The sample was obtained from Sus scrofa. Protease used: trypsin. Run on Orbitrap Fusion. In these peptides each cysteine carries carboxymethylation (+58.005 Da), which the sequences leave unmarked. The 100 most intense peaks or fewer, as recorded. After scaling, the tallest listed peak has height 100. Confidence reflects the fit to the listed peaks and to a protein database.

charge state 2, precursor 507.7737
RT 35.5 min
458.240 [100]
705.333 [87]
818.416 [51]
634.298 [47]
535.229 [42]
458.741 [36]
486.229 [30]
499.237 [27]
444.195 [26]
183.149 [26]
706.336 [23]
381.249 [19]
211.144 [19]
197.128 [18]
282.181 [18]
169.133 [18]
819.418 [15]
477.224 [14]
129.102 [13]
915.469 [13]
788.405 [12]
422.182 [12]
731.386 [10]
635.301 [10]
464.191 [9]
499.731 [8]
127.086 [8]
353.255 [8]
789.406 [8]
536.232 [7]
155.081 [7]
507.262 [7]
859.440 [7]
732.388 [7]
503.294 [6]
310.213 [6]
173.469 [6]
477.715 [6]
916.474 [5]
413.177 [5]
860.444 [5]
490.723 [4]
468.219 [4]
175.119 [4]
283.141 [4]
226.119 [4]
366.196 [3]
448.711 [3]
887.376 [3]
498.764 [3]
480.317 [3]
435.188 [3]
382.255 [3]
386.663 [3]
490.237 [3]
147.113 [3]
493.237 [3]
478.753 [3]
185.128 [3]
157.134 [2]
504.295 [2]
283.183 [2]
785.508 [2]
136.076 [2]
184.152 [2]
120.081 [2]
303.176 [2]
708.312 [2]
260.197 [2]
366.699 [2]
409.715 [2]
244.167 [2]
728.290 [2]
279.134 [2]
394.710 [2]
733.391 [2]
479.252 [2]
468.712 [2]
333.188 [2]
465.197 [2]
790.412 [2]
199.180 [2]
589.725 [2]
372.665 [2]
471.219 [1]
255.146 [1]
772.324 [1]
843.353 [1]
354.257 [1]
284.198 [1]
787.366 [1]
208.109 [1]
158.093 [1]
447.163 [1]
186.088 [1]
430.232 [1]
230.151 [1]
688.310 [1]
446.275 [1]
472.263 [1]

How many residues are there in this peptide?
Its length is 9 residues.

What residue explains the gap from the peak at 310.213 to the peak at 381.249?
Observed difference: 71.036. Matching residue: alanine (A). Residue mass: 71.037.

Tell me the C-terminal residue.
Arginine (R)

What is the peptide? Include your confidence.
VPLAVACQR
Confidence: high
Other possibilities: n/a

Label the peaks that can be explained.
157.134 int. LA-CO, 158.093 y1-NH3, 169.133 a2, 175.119 y1, 183.149 int. PL-CO, 184.152 int. PL-CO M+1, 185.128 int. LA, 197.128 b2, 211.144 int. PL, 282.181 int. PLA, 283.183 int. PLA M+1, 284.198 int. LAV, 303.176 y2, 310.213 b3, 353.255 a4, 354.257 a4 M+1, 381.249 b4, 382.255 b4 M+1, 409.715 y7(2+), 447.163 y3-NH3, 458.240 y8(2+), 458.741 y8(2+) M+1, 464.191 y3, 465.197 y3 M+1, 480.317 b5, 498.764 precursor-H2O(2+), 535.229 y4, 536.232 y4 M+1, 634.298 y5, 635.301 y5 M+1, 688.310 y6-NH3, 705.333 y6, 706.336 y6 M+1, 818.416 y7, 819.418 y7 M+1, 915.469 y8, 916.474 y8 M+1

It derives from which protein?
Plectin (A0A8D0NHE9), residues 4242 to 4250; number of other genes with the same peptide: 28.

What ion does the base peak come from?
The ion at m/z 458.240 is y8(2+), corresponding to the last 8 residues (PLAVACQR), charge 2+.